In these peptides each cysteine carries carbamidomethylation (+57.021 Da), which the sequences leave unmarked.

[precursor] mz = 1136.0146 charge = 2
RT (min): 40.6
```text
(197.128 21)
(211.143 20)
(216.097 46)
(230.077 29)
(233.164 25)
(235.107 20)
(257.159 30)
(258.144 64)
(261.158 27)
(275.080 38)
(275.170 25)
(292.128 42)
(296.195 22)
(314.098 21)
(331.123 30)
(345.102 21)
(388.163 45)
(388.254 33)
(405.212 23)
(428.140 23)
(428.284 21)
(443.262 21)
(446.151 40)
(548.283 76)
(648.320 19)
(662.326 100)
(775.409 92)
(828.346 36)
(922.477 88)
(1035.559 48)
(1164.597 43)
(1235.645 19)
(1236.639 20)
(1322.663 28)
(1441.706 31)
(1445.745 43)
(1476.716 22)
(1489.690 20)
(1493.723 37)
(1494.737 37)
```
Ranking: {"TNDDFGQGNSAELFLNCLQK": "secure, 99%"}
Formula: C96H147N27O35S; Precursor mass error: -5.6 ppm; Matched intensity: 77%; Source protein: UDP-N-acetylglucosamine 2-epimerase (Fjoh_0304, A5FN73); Residues: 339-358; Observed mass: 2270.015 Da
Peak identities:
m/z 275.17: y2
m/z 388.25: y3
m/z 548.28: y4
m/z 662.33: y5
m/z 775.41: y6
m/z 922.48: y7
m/z 1035.56: y8
m/z 1164.60: y9
m/z 1235.65: y10
m/z 1322.66: y11
m/z 1493.72: y13
m/z 216.10: b2
m/z 331.12: b3
m/z 446.15: b4
m/z 257.16: y2-H2O
m/z 258.14: y2-NH3
m/z 1476.72: y13-NH3
m/z 314.10: b3-NH3
m/z 428.14: b4-H2O
m/z 230.08: int ND
m/z 233.16: int LF-CO
m/z 261.16: int LF
m/z 275.08: int NC
m/z 345.10: int NDD
m/z 388.16: int LNC
m/z 1236.64: y10 M+1
m/z 1494.74: y13 M+1

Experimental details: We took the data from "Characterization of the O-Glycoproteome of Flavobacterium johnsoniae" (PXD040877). This sample is of Flavobacterium johnsoniae UW101 origin. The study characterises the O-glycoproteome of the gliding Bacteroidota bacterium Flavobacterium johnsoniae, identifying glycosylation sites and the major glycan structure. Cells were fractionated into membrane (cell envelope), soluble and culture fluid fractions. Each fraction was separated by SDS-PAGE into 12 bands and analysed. Recorded for this sample: strain: UW101; material: soluble fraction; extract: SDS-PAGE gel bands, trypsin digest. Digest: trypsin. Run on Orbitrap Fusion Lumos.